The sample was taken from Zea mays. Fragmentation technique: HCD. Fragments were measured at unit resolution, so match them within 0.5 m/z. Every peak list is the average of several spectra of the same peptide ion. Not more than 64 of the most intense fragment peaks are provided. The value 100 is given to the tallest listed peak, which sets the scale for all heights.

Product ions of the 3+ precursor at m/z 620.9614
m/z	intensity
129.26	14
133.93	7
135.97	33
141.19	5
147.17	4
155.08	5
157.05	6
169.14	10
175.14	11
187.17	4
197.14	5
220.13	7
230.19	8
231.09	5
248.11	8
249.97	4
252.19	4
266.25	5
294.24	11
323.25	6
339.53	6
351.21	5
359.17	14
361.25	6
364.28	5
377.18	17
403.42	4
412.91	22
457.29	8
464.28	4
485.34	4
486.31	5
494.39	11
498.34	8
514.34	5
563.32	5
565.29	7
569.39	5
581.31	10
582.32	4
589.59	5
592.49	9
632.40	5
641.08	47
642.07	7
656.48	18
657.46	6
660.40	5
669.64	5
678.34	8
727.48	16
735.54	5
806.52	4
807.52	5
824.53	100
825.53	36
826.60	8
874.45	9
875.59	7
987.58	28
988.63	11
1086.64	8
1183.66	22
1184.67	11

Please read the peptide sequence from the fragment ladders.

The precursor m/z of 620.9614 at charge 3+ translates to a neutral mass of 1859.862 Da.

The y ladder begins at 19.018 (water plus a proton) and is read from the C-terminus:
y1 175.14: +156.12 = R
y 361.25: +186.11 = a mass that would fit W, or A + D, or E + G, or S + V
y 498.34: +137.09 = H
y 569.39: +71.05 = A
y 656.48: +87.09 = S
y 727.48: +71.00 = A
y 824.53: +97.05 = P
y 987.58: +163.05 = Y
y 1086.64: +99.06 = V
y 1183.66: +97.02 = P
Intact peptide (MH+) less the final y ion: 677.21 = a gap that this step does not resolve

The b ladder begins at 1.007 (a proton) and is read from the N-terminus:
b 248.11: +247.10 = a gap that this step does not resolve
b 377.18: +129.07 = E
b 581.31: +204.13 = a mass that would fit C + T, or F + G, or G + M(+15.99)
b 678.34: +97.03 = P
b 874.45: +196.11 = a mass that would fit P + V

Together the steps give [247.10 Da]E[204.13 Da]PPVYPASAH[186.11 Da]R, with each open stretch written as its mass.

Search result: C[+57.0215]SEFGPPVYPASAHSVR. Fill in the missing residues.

- C[+57.0215]S: calculated 247.063, observed 247.10
- FG: calculated 204.090, observed 204.13
- SV: calculated 186.100, observed 186.11
Calculated mass 1859.862 Da; observed 1859.862 Da.

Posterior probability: 99%
Marked peaks:
* 135.97 = immonium Y
* 175.14 = y1+
* 220.13 = a2+
* 230.19 = b2-H2O+
* 248.11 = b2+
* 359.17 = b3-H2O+
* 361.25 = y3+
* 364.28 = y7++
* 377.18 = b3+
* 412.91 = y8++
* 485.34 = y9-H2O++
* 494.39 = y9++
* 498.34 = y4+
* 563.32 = b5-H2O+
* 569.39 = y5+
* 581.31 = b5+
* 582.32 = b5+ isotope
* 592.49 = y11++
* 641.08 = y12++
* 656.48 = y6+
* 657.46 = y6+ isotope
* 669.64 = y13++
* 678.34 = b6+
* 727.48 = y7+
* 806.52 = y8-H2O+
* 824.53 = y8+
* 825.53 = y8+ isotope
* 874.45 = b8+
* 987.58 = y9+
* 988.63 = y9+ isotope
* 1086.64 = y10+
* 1183.66 = y11+
* 1184.67 = y11+ isotope